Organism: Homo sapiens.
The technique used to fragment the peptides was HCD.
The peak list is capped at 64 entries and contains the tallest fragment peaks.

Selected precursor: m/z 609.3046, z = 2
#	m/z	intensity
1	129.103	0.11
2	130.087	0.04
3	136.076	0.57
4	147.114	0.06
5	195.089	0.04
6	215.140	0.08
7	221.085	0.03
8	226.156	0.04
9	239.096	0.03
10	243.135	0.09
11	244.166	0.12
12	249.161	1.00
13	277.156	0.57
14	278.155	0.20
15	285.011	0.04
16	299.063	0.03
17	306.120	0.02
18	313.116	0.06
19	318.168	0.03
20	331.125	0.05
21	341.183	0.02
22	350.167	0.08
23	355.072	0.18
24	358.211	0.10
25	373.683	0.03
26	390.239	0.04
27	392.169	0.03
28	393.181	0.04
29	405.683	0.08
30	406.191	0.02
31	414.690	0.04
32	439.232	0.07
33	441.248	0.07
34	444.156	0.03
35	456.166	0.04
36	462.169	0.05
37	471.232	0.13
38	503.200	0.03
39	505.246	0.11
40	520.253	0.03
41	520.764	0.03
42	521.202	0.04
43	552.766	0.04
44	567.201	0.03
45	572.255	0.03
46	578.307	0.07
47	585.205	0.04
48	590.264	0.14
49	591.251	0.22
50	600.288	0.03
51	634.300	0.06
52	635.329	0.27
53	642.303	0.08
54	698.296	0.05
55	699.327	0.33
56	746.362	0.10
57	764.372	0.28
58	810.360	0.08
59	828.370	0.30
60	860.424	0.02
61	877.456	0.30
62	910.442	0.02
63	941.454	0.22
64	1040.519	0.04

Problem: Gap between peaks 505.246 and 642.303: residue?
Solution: With a residue mass of 137.059, histidine (H) matches the gap of 137.057.

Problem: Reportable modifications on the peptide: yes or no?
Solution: Yes (oxidation on M7).

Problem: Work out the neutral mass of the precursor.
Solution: Evaluating 2 × (m/z − 1.00728) gives 1216.595 Da.

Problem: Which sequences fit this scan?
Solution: LYIEGHM[Oxidation]NPK
Probability: 99%

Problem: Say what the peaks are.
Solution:
147.114	y1
244.166	y2
358.211	y3
505.246	y4
642.303	y5
699.327	y6
350.167	y6++
828.370	y7
414.690	y7++
941.454	y8
471.232	y8++
552.766	y9++
277.156	b2
390.239	b3
129.103	y1-H2O
130.087	y1-NH3
226.156	y2-H2O
341.183	y3-NH3
441.248	y4-CH4SO
578.307	y5-CH4SO
635.329	y6-CH4SO
318.168	y6-CH4SO++
764.372	y7-CH4SO
810.360	y7-H2O
405.683	y7-H2O++
877.456	y8-CH4SO
439.232	y8-CH4SO++
1040.519	y9-CH4SO
520.764	y9-CH4SO++
910.442	b8-CH4SO
249.161	a2
195.089	internal GH
215.140	internal IE-CO
243.135	internal IE
456.166	internal GHM[Oxidation]N
136.076	imm(Y)

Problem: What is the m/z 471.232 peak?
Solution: Peak m/z 471.232 -> y8++: the last 8 residues (IEGHMNPK), charge 2+.

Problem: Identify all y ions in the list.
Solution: y1, y2, y3, y4, y5, y6, y7, y8 and y9.

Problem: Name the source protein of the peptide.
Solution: PWWP domain-containing DNA repair factor 3A (PWWP3A, Q2TAK8), residues 442 to 451.

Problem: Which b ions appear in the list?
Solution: b2 and b3.